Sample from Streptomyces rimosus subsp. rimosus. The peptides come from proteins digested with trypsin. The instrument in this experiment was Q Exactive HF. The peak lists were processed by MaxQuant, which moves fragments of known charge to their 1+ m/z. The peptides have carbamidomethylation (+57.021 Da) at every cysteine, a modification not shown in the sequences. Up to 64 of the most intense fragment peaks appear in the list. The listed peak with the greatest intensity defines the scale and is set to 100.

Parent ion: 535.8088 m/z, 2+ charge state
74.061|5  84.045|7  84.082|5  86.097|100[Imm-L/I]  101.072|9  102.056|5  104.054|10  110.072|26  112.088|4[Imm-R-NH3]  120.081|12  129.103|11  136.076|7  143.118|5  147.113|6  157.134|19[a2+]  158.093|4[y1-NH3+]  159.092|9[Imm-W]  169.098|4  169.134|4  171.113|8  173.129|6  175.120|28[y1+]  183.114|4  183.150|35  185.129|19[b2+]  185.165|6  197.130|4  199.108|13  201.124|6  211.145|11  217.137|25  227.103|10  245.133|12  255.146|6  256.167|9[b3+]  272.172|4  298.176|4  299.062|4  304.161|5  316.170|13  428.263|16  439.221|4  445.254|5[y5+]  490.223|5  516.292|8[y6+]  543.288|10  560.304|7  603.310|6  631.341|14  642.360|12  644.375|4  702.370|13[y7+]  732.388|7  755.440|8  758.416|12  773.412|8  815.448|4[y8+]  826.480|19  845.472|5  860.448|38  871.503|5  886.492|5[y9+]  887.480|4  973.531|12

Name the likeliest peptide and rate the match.
AIALWAAAGAR
Estimated confidence: firm, 99%

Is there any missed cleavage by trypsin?
The peptide contains none.

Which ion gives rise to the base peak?
m/z 86.097 is labelled Imm-L/I, which refers to the immonium ion of leucine or isoleucine.

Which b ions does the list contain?
b2 and b3.